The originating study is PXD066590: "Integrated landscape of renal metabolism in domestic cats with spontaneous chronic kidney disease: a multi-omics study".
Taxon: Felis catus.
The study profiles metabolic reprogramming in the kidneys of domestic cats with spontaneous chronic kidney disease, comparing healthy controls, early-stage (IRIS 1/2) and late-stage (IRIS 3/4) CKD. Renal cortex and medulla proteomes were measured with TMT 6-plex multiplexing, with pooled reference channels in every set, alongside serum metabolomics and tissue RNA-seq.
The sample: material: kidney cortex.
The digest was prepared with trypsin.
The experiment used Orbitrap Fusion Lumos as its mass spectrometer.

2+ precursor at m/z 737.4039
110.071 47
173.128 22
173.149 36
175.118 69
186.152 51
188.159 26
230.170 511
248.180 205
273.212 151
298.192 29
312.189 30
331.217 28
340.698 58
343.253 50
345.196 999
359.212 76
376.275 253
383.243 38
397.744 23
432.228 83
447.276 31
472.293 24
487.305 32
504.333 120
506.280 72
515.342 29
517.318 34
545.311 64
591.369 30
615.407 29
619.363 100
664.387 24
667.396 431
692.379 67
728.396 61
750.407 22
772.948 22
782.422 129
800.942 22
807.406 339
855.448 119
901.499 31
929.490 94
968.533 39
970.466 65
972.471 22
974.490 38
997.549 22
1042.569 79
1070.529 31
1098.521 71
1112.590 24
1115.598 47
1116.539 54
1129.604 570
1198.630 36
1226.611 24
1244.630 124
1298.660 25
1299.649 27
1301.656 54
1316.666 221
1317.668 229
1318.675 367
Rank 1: [+229.1629]-N[+0.9840]SLFDYQK[+229.1629] - 0.99
Mods: a TMT 6/10/11-plex tag on the N-terminus, deamidation on N1 and a TMT 6/10/11-plex tag on K8
Molecular formula: C62[13C]8H106N12[15N]2O20
Calculated mass: 1472.7917 Da
Intensity explained: 59%
Bonds covered: 7 of 7
Protein match: Fibrinogen alpha chain (FGA, A0ABI7Z0H7)
Location: 90-97
Marked peaks:
mz,ion
230.170,cleaved tag
345.196,b1
376.275,y1
432.228,b2
487.305,y2-NH3
504.333,y2
517.318,a3
545.311,b3
664.387,a4
667.396,y3
692.379,b4
728.396,precursor-H2O++
782.422,y4
807.406,b5
929.490,y5
970.466,b6
1042.569,y6
1070.529,a7
1098.521,b7
1129.604,y7